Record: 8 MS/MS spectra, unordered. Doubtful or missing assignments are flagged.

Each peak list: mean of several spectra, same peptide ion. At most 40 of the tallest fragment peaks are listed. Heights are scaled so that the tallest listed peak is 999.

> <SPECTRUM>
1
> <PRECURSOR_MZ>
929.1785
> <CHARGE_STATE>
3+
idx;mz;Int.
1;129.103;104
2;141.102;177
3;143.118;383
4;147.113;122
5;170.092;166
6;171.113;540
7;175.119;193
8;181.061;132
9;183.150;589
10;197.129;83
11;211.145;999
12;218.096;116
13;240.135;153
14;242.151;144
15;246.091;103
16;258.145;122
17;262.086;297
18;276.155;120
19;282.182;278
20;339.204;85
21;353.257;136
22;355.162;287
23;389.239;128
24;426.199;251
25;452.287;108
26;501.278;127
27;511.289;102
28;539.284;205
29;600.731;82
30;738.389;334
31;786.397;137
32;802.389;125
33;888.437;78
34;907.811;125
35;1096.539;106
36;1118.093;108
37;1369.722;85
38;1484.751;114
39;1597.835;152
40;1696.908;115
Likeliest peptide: AVAPLVPAADALVLDSTTLSIEQVIEK with a sodium ion in place of a proton (+21.982 Da); the site is not settled
P(correct): 90%
Source protein: Cytidylate kinase (cmk, P0A6I0)
Annotated peaks:
  143.118 a2
  171.113 b2
  240.135 internal PAA
  242.151 b3
  282.182 internal APL
  339.204 b4
  355.162 internal PAAD
  426.199 internal PAADA
  452.287 b5
  539.284 internal PAADAL
  1118.093 y21^2
  1369.722 y12
  1484.751 y13
  1597.835 y14
  1696.908 y15

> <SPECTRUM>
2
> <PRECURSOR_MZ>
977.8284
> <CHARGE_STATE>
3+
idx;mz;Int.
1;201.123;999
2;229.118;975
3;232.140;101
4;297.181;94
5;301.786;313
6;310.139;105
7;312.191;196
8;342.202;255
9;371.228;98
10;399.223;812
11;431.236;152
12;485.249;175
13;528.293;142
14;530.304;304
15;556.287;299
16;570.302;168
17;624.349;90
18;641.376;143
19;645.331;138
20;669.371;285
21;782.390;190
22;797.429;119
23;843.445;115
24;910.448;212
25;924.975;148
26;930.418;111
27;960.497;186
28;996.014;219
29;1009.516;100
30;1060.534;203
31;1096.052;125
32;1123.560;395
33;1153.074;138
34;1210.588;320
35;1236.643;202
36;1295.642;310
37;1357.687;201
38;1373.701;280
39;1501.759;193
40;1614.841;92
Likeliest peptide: DLIGIDNAEAAYAIQHINVQHDVAQGR
P(correct): 99%
Source protein: 2-keto-4-pentenoate hydratase (mhpD, P77608)
Annotated peaks:
  201.123 a2
  229.118 b2
  232.140 y2
  342.202 b3
  371.228 a4
  399.223 b4
  431.236 y4
  530.304 y5
  645.331 y6
  782.390 y7
  843.445 y15^2
  910.448 y8
  924.975 y16^2
  960.497 y17^2
  996.014 y18^2
  1009.516 y9
  1060.534 y19^2
  1096.052 y20^2
  1123.560 y10
  1153.074 y21^2
  1210.588 y22^2
  1236.643 y11
  1295.642 y24^2
  1373.701 y12
  1501.759 y13
  1614.841 y14

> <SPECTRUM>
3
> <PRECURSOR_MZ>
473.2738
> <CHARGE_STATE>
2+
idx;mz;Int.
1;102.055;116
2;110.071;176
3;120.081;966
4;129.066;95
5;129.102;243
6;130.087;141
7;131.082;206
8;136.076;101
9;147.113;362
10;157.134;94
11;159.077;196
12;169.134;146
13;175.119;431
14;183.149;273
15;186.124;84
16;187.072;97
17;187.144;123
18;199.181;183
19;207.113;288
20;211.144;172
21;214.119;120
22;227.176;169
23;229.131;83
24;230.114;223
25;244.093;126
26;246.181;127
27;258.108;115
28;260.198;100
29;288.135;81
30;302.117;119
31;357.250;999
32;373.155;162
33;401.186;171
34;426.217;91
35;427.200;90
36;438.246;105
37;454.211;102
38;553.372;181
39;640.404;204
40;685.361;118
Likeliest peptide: ASFSPVPIK
P(correct): 99%
Source protein: Peptidyl-lysine N-acetyltransferase PatZ (patZ, P76594)
Annotated peaks:
  120.081 immonium F
  129.102 y1-H2O
  130.087 y1-NH3
  131.082 a2
  147.113 y1
  159.077 b2
  183.149 internal PI-CO
  211.144 internal PI
  260.198 y2
  288.135 b3-H2O
  357.250 y3
  553.372 y5
  640.404 y6

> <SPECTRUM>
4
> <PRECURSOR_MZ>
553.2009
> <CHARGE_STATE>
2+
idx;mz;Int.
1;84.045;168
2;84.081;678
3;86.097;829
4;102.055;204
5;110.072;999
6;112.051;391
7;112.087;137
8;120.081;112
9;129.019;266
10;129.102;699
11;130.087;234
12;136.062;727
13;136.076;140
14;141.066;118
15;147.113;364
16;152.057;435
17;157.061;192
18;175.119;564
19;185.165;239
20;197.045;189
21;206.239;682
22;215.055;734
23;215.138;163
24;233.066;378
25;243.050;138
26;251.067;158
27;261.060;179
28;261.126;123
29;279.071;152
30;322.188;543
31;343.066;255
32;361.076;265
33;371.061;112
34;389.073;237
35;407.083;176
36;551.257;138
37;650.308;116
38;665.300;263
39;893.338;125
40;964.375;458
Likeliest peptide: AS(ph)SDNNDFR
P(correct): 55%
Other contenders: ASS(ph)DNNDFR (35%)
Source protein: Antigen 43 (flu, P39180)
Annotated peaks (first sequence):
  112.087 immonium R-NH3
  120.081 immonium F
  141.066 b2-H3PO4
  175.119 y1
  322.188 y2
  551.257 y4
  665.300 y5

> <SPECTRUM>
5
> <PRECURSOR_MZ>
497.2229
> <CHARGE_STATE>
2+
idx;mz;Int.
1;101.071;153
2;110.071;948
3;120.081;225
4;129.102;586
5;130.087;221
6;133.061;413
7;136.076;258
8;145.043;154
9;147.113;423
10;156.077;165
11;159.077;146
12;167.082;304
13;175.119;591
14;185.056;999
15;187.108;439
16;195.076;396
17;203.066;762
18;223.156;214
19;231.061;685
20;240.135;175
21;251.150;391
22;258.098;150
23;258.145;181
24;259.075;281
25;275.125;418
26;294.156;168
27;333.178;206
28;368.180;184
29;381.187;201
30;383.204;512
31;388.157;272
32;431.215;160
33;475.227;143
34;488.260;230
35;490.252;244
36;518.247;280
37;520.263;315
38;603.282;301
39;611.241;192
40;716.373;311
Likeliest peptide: DDSGVHHLN
P(correct): 99%
Source protein: 1,4-dihydroxy-2-naphthoyl-CoA synthase (menB, P0ABU0)
Annotated peaks:
  110.071 immonium H
  133.061 y1
  203.066 a2
  231.061 b2
  294.156 internal GVH
  381.187 internal SGVH
  383.204 y3
  431.215 internal GVHH
  520.263 y4
  611.241 b6

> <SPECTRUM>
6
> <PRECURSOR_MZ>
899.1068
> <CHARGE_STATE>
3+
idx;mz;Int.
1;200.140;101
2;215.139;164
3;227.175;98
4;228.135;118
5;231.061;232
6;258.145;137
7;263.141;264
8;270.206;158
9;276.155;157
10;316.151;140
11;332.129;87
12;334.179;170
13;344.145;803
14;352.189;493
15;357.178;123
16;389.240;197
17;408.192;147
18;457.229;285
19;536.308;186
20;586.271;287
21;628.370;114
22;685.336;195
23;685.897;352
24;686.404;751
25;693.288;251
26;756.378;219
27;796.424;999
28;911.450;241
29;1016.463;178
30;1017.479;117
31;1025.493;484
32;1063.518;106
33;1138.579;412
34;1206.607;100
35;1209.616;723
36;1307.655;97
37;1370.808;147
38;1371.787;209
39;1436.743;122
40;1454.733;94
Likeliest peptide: DDLLEVAMELEN(deam)IALNDPYFIEK
P(correct): 99%
Source protein: Citrate synthase (gltA, P0ABH7)
Annotated peaks:
  200.140 internal LN-CO
  227.175 internal LL
  228.135 internal LN
  231.061 b2
  258.145 y2-H2O
  276.155 y2
  316.151 a3
  332.129 internal AME
  344.145 b3
  389.240 y3
  408.192 internal PYF
  457.229 b4
  536.308 y4
  586.271 b5
  685.336 b6
  756.378 b7
  796.424 y6
  911.450 y7
  1016.463 b9
  1017.479 b9 isotope
  1025.493 y8
  1138.579 y9
  1209.616 y10

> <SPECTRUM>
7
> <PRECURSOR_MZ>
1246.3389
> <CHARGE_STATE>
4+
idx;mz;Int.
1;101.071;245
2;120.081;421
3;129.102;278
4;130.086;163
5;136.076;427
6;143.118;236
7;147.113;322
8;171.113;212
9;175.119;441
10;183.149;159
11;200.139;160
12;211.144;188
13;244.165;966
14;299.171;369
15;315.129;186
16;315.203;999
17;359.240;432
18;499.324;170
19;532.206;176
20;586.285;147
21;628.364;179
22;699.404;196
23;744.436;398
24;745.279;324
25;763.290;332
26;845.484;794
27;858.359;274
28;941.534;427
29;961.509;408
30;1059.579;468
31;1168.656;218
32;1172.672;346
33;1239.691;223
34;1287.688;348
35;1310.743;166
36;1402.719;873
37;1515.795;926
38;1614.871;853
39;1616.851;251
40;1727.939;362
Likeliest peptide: AVQADTGSIGGSASHEFQ(deam)VLAQSGEDDVVFSDTSDYAANIELAEAIAPK
P(correct): 35%
Other contenders: AVQADTGSIGGSASHEFQVLAQ(deam)SGEDDVVFSDTSDYAANIELAEAIAPK (35%); AVQADTGSIGGSASHEFQVLAQSGEDDVVFSDTSDYAAN(deam)IELAEAIAPK (15%)
Source protein: Proline--tRNA ligase (proS, P16659)
Annotated peaks (first sequence):
  101.071 immonium Q
  120.081 immonium F
  129.102 y1-H2O
  130.086 y1-NH3
  136.076 immonium Y
  143.118 a2
  147.113 y1
  171.113 b2
  244.165 y2
  299.171 b3
  315.129 internal QAD
  315.203 y3
  499.324 y5
  586.285 b6
  628.364 y6
  699.404 y7
  941.534 y9
  1168.656 y11
  1239.691 y12
  1310.743 y13

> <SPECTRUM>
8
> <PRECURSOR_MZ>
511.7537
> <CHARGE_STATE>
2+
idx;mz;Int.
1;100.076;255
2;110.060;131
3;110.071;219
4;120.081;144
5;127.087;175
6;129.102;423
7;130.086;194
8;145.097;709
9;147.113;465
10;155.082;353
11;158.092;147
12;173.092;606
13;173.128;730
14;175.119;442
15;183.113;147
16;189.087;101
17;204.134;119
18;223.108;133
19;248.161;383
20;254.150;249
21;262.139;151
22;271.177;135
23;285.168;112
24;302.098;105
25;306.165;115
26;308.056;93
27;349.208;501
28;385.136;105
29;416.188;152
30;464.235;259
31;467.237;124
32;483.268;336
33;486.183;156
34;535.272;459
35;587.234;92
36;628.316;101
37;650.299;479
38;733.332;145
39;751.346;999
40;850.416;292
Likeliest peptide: ATVTDAN(deam)TTK
P(correct): 99%
Source protein: Flagellin (fliC, P04949)
Annotated peaks:
  129.102 y1-H2O
  130.086 y1-NH3
  145.097 a2
  147.113 y1
  155.082 b2-H2O
  173.092 b2
  248.161 y2
  254.150 b3-H2O
  302.098 internal DAN(deam)
  349.208 y3
  464.235 y4
  535.272 y5
  650.299 y6
  733.332 y7-H2O
  751.346 y7
  850.416 y8

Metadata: organism=Escherichia coli. Peptides were fragmented with HCD.